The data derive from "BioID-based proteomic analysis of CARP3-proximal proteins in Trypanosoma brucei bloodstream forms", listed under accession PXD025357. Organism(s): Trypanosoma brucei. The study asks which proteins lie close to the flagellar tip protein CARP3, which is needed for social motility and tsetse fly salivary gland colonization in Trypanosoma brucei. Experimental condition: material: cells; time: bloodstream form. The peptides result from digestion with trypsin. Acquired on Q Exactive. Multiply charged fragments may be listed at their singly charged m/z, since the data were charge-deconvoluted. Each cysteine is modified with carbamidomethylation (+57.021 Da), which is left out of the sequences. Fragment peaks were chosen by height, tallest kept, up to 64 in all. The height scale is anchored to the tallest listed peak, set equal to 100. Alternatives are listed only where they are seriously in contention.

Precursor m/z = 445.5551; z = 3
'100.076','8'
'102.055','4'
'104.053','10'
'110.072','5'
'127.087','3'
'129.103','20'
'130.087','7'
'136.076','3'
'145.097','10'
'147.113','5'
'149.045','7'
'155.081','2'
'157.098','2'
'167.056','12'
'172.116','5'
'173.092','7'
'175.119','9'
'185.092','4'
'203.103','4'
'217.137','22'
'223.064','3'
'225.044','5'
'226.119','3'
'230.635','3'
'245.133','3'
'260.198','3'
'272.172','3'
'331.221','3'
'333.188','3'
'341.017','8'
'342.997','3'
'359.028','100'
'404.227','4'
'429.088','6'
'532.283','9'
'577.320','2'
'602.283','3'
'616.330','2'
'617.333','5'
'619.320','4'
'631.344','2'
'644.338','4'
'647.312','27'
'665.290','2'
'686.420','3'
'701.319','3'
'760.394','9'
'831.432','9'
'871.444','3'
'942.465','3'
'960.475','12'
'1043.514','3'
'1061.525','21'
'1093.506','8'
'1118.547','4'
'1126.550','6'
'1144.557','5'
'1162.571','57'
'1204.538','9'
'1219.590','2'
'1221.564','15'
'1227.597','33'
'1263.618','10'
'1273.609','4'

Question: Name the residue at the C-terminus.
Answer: R, arginine.

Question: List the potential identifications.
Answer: ATTTELEEERR
Confidence: secure, 99%
Other candidates: none in contention

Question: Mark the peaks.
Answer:
1162.57	y9
1061.53	y8
960.48	y7
145.10	a2
1263.62	y10
831.43	y6
175.12	y1
173.09	b2
1144.56	y9-18
102.06	imm E
331.22	y2
230.64	y3^2
1043.51	y8-18
942.47	y7-18
701.32	y5-17
155.08	b2-18

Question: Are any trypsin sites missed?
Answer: 1, after R10.